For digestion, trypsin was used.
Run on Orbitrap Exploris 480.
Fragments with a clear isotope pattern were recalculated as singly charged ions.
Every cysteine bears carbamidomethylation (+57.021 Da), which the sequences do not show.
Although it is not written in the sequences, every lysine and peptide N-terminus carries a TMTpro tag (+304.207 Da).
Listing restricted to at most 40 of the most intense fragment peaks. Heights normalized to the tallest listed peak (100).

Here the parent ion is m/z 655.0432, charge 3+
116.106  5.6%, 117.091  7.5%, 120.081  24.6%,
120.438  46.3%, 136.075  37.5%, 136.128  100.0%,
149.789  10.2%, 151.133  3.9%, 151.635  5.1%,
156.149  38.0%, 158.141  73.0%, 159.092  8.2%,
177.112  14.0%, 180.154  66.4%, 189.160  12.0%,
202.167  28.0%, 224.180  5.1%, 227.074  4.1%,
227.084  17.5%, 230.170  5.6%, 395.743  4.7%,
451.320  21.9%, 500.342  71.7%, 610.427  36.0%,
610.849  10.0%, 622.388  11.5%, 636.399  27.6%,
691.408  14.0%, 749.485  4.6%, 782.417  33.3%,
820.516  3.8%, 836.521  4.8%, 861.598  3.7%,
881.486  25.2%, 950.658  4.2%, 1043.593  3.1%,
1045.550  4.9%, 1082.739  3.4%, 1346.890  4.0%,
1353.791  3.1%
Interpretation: GIFCVYVAIGQK
How sure: 90%
Alternative assignments: none close
Modifications: only the fixed ones | Calculated monoisotopic mass: 1962.1258 Da | Explained intensity: 24% | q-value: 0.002 | Observed mass: 1962.108 Da | Order not shown by the fragments: G1-F3, Y6-V7, G10-Q11
Matched peaks:
- y_1, 451.320
- y_3, 636.399
- y_4, 749.485
- y_5, 820.516
- b_3, 622.388
- b_4, 782.417
- b_5, 881.486
- imm(F), 120.081
- imm(Y), 136.075